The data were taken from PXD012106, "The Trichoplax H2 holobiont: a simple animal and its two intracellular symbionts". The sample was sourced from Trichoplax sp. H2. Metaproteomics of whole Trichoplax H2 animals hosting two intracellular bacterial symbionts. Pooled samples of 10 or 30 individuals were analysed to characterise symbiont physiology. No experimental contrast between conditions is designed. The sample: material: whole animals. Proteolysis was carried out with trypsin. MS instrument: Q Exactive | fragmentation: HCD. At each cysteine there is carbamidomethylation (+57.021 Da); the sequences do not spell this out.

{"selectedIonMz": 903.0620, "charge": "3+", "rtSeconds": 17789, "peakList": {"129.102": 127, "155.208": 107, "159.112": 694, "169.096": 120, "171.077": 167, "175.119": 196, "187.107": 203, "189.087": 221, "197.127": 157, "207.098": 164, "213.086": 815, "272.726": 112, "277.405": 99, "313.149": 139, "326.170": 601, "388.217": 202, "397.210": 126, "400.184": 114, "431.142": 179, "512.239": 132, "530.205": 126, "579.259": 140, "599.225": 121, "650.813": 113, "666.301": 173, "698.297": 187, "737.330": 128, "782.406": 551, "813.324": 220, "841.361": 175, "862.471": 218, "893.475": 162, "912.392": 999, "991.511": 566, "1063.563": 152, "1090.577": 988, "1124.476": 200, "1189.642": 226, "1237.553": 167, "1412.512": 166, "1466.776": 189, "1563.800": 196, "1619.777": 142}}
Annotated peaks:
* 207.098 = y2 +ST
* 579.259 = y5 +KDE
* 666.301 = y6 +S
* 737.330 = y7 +A
* 169.096 = b2 +AP
* 397.210 = b4 +VE
* 698.297 = b7 +ADD
* 813.324 = b8 +D
* 912.392 = b9 +V
* 1124.476 = b11 +PD
* 1237.553 = b12 +L
* 189.087 = y2-H2O
* 841.361 = y15-NH3++
* 326.170 = PVE internal
* 431.142 = EADD internal
Candidate: APVEADDDVPDLVENFDEASKDEST
Match confidence: very likely
Chemical formula: C113H171N27O50
Bonds covered: 11 of 24
From protein: Transcription factor BTF3 (TRIADDRAFT_64133, B3S3N5)
Order taken from the database: A1-P2, V3-E4, A5-D7, P10-D11, V13-E18, K21-E23, S24-T25
Probable co-eluting peptide: SVGDEEVVEFDVLSGPK, 2+, precursor 903.44. Ions: b2 187.107, y4 388.217, y9 991.511, y10 1090.577, y11 1189.642, y15 1619.777